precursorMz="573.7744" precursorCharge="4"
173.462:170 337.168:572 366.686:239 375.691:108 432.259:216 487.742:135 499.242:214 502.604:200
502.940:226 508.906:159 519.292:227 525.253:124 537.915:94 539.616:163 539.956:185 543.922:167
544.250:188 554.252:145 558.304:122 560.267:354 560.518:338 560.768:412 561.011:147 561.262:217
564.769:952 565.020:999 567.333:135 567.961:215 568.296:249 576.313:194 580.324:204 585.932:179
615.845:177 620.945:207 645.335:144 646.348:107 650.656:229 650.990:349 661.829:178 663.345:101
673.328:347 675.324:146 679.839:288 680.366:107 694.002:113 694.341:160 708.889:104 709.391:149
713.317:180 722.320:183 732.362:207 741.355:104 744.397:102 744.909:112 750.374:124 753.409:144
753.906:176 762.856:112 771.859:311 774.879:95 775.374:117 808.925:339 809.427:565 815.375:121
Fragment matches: 432.259 -> y4+, 519.292 -> y5+ +S, 576.313 -> y6+ +G, 663.345 -> y7+ +S, 750.374 -> y8+ +S, 375.691 -> y8++, 722.320 -> b12++, 771.859 -> b13++ +V, 815.375 -> b14++ +S, 543.922 -> b14+++, 620.945 -> b17+++ +SGS, 558.304 -> y6-H2O+, 645.335 -> y7-H2O+, 732.362 -> y8-H2O+, 366.686 -> y8-H2O++, 560.768 -> y12-H2O++, 561.262 -> y12-NH3++, 713.317 -> b12-H2O++, 762.856 -> b13-H2O++
Putative peptide: IHDLREQMMN[+0.9840]SSVSSGSGSLR - moderate; alternatively IHDLREQ[+0.9840]MMNSSVSSGSGSLR - very low
Too few site-determining ions to place the modification firmly.
Measured neutral mass: 2291.068 Da

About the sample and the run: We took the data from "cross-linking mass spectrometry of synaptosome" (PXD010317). Sample origin: Mus musculus. Cross-linking mass spectrometry with the MS-cleavable cross-linker DSSO was used to map protein-protein interactions and complex architecture in synaptosome and microsome fractions from mouse hippocampus and cerebellum. Each preparation was fractionated by strong cation exchange and the later, higher-charged fractions were analysed by LC-MS. Experimental condition: run type: fraction series; strain: C57BL/6; material: cerebellum; extract: synaptosome fraction; treatment: DSSO cross-linking; fraction: SCX fraction 19. Protease: trypsin. MS/MS on LTQ Orbitrap Elite, fragmentation by CID.